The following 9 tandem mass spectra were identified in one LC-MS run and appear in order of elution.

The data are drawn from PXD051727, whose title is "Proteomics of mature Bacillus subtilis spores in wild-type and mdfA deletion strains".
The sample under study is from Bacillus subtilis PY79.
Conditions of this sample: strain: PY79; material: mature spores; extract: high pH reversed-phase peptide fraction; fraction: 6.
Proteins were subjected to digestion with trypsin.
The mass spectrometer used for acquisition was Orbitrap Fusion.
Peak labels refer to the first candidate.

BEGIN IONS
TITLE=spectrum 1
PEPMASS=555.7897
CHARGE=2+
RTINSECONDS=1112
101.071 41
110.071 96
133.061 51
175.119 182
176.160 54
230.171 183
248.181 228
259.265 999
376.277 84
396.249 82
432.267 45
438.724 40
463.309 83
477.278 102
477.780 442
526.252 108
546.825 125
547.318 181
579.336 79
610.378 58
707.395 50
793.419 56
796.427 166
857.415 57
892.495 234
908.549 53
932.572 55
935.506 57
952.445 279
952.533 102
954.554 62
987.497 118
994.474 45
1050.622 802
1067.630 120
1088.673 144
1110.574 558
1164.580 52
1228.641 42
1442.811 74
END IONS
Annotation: {"y1": 175.119, "b2": 432.267, "b3": 579.336, "b4": 707.395, "p": 1110.574, "imm Q": 101.071, "whole tag": 230.171}
Matches: {"(tmt)-TTFQNDR": "high, 90%"}
Mods: a TMT 6/10/11-plex tag on the N-terminus; Chemical formula: C44[13C]4H76N13[15N]O16; Bond coverage: 4 of 6

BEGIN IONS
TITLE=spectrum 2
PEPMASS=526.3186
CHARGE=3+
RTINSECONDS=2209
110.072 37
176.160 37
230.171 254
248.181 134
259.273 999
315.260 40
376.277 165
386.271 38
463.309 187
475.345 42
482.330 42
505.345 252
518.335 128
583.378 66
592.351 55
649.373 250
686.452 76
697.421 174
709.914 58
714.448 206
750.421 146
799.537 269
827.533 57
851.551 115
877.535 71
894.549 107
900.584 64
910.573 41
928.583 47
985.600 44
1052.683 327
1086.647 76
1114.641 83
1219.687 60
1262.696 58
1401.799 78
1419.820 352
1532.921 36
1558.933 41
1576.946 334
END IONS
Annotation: {"y1": 376.277, "y2": 463.309, "y3": 592.351, "y4": 649.373, "y5": 750.421, "b1": 386.271, "b4": 714.448, "b5": 827.533, "b6": 928.583, "b7": 985.600, "b8": 1114.641, "b2-17": 482.330, "b3-17": 583.378, "b4-17": 697.421, "b6-18": 910.573, "a4": 686.452, "a5": 799.537, "a6": 900.584, "a8": 1086.647, "p": 1576.946, "whole tag": 230.171}
Matches: {"(tmt)-RLTNLTGESK(tmt)": "very high, 99%"}
Mods: a TMT 6/10/11-plex tag on the N-terminus and a TMT 6/10/11-plex tag on K10; Chemical formula: C62[13C]8H123N17[15N]2O21; Bond coverage: 7 of 9

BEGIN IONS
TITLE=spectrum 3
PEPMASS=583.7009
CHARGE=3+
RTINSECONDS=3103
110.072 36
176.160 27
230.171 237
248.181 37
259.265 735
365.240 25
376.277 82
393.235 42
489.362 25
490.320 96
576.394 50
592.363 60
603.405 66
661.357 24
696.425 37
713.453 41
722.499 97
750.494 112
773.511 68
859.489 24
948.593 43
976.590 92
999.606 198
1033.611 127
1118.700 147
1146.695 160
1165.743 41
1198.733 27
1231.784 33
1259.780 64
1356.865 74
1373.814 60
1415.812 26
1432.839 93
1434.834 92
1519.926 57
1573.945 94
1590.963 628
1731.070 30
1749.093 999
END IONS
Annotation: {"y1": 376.277, "y2": 490.320, "y3": 603.405, "y5": 773.511, "y7": 999.606, "y8": 1356.865, "b1": 393.235, "b2": 750.494, "b4": 976.590, "b5": 1033.611, "b6": 1146.695, "b7": 1259.780, "b8": 1373.814, "a1": 365.240, "a2": 722.499, "a4": 948.593, "a6": 1118.700, "a7": 1231.784, "p": 1749.093, "whole tag": 230.171}
Matches: {"(tmt)-YK(tmt)PEGLINK(tmt)": "very high, 99%"}
Mods: a TMT 6/10/11-plex tag on the N-terminus, a TMT 6/10/11-plex tag on K2 and a TMT 6/10/11-plex tag on K9; Chemical formula: C73[13C]12H140N15[15N]3O20; Bond coverage: 7 of 8

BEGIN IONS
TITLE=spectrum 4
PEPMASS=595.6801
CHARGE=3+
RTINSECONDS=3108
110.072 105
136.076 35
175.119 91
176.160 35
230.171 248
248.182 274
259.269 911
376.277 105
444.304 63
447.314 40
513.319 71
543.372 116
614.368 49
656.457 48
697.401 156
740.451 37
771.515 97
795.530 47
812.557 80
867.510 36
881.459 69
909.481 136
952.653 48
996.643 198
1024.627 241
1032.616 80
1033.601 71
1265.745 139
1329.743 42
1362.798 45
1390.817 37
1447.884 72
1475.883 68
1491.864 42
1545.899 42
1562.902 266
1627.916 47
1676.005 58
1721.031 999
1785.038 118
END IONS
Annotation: {"y1": 175.119, "y5": 513.319, "y6": 614.368, "b2": 444.304, "b3": 543.372, "b4": 656.457, "b5": 812.557, "b10": 1329.743, "y7-64": 697.401, "y9-64": 909.481, "y13-64": 1390.817, "b5-17": 795.530, "b10-64": 1265.745, "b11-64": 1362.798, "b12-64": 1475.883, "p": 1785.038, "whole tag": 230.171}
Matches: {"(tmt)-TLVLRPDM(ox)TGPIAR": "very high, 99%"}
Mods: a TMT 6/10/11-plex tag on the N-terminus and oxidation on M8; Chemical formula: C75[13C]4H138N21[15N]O22S; Bond coverage: 8 of 13

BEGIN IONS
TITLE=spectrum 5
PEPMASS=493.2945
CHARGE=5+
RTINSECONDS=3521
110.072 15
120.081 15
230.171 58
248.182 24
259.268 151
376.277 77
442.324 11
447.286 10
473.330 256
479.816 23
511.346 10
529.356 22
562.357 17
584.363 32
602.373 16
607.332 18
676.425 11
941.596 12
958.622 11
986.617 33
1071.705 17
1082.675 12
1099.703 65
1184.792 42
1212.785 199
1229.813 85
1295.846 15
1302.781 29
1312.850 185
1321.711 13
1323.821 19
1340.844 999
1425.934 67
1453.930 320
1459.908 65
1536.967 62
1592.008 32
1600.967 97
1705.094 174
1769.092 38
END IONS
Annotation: {"y1": 376.277, "y2": 473.330, "y3": 602.373, "b4": 986.617, "b5": 1099.703, "b6": 1212.785, "b7": 1340.844, "b8": 1453.930, "b9": 1600.967, "y3-18": 584.363, "b5-17": 1082.675, "b7-17": 1323.821, "b9-64": 1536.967, "a4": 958.622, "a5": 1071.705, "a6": 1184.792, "a7": 1312.850, "a8": 1425.934, "whole tag": 230.171}
Matches: {"(tmt)-K(tmt)RNEILQLM(ox)M(ox)IEPK(tmt)": "very high, 99%"}
Mods: a TMT 6/10/11-plex tag on the N-terminus, a TMT 6/10/11-plex tag on K1, oxidation on M9, oxidation on M10 and a TMT 6/10/11-plex tag on K14; Chemical formula: C100[13C]12H195N24[15N]3O29S2; Bond coverage: 9 of 13

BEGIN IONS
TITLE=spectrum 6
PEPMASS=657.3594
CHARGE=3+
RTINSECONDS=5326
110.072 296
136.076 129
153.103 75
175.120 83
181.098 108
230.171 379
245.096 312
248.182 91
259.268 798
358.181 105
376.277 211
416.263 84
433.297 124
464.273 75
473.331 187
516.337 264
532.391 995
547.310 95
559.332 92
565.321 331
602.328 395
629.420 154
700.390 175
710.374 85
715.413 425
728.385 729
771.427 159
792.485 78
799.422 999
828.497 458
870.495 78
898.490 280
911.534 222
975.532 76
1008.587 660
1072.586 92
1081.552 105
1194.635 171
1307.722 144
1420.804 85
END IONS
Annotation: {"y1": 175.120, "y3": 416.263, "y5": 602.328, "y6": 715.413, "y7": 828.497, "y8": 975.532, "y9": 1072.586, "b2": 464.273, "b3": 565.321, "b4": 728.385, "b5": 799.422, "b6": 898.490, "y8-64": 911.534, "y9-64": 1008.587, "b3-18": 547.310, "b4-18": 710.374, "a4": 700.390, "a5": 771.427, "a6": 870.495, "PM(ox) internal": 245.096, "PM(ox)I internal": 358.181, "imm Y": 136.076, "whole tag": 230.171}
Matches: {"(tmt)-FSTYAVPM(ox)IIGEIQR": "very high, 99%"}
Mods: a TMT 6/10/11-plex tag on the N-terminus and oxidation on M8; Chemical formula: C87[13C]4H145N20[15N]O25S; Bond coverage: 11 of 14

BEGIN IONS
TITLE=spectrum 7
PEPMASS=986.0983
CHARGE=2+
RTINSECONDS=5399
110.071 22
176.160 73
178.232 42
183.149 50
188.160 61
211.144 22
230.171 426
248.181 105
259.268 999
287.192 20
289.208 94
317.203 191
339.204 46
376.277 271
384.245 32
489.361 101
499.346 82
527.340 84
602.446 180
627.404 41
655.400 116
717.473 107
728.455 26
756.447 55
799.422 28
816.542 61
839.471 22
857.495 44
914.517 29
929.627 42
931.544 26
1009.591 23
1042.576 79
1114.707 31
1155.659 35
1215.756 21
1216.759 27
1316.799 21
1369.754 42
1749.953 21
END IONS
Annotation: {"y1": 376.277, "y2": 489.361, "y3": 602.446, "y4": 717.473, "y5": 816.542, "y6": 929.627, "y8": 1114.707, "y9": 1215.756, "y10": 1316.799, "b1": 317.203, "b3": 527.340, "b4": 655.400, "b5": 756.447, "b6": 857.495, "b7": 914.517, "b8": 1042.576, "b9": 1155.659, "b11": 1369.754, "a1": 289.208, "a3": 499.346, "a4": 627.404, "a5": 728.455, "PI-28 internal": 183.149, "PI internal": 211.144, "PIQ internal": 339.204, "whole tag": 230.171, "y9 isotope": 1216.759}
Matches: {"(tmt)-SPIQTTGQLVDLIK(tmt)": "very high, 99%"}
Mods: a TMT 6/10/11-plex tag on the N-terminus and a TMT 6/10/11-plex tag on K14; Chemical formula: C83[13C]8H157N19[15N]2O26; Bond coverage: 12 of 13

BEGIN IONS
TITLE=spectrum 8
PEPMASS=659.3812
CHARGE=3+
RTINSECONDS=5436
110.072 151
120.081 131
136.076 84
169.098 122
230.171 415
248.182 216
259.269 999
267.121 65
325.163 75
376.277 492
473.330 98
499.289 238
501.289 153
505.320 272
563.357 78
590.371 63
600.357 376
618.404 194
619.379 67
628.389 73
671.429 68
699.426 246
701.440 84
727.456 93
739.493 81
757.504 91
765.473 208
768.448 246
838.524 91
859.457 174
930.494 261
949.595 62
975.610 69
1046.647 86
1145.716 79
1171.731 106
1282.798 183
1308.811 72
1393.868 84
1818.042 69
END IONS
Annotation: {"y1": 376.277, "y2": 505.320, "y3": 618.404, "y4": 765.473, "y6": 949.595, "y7": 1046.647, "b3": 501.289, "b4": 600.357, "b5": 699.426, "b6": 859.457, "b7": 930.494, "a5": 671.429, "imm F": 120.081, "whole tag": 230.171}
Matches: {"(tmt)-AEAVVC(cam)APALFLEK(tmt)": "very high, 99%"}
Mods: a TMT 6/10/11-plex tag on the N-terminus, carbamidomethylation on C6 and a TMT 6/10/11-plex tag on K14; Chemical formula: C85[13C]8H152N18[15N]2O24S; Bond coverage: 10 of 13

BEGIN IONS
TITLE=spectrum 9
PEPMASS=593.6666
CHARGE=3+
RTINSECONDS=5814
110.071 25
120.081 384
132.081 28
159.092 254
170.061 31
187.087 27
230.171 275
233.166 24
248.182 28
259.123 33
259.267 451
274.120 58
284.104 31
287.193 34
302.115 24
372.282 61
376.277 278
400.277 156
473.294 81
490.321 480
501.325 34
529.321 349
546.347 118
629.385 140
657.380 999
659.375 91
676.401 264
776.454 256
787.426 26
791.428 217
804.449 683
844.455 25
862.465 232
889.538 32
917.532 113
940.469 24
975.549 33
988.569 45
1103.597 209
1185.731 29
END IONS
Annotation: {"y1": 376.277, "y2": 490.321, "y3": 676.401, "y4": 791.428, "y5": 862.465, "y6": 975.549, "b1": 287.193, "b2": 400.277, "b3": 529.321, "b4": 657.380, "b5": 804.449, "b6": 917.532, "b7": 988.569, "b8": 1103.597, "y2-17": 473.294, "y3-17": 659.375, "y5-18": 844.455, "b5-17": 787.426, "a2": 372.282, "a3": 501.325, "a4": 629.385, "a5": 776.454, "a6": 889.538, "DW-28 internal": 274.120, "DW internal": 302.115, "imm F": 120.081, "imm W": 159.092, "whole tag": 230.171}
Matches: {"(tmt)-GIEQFLADWNK(tmt)": "very high, 99%"}
Mods: a TMT 6/10/11-plex tag on the N-terminus and a TMT 6/10/11-plex tag on K11; Chemical formula: C77[13C]8H129N17[15N]2O22; Bond coverage: 10 of 10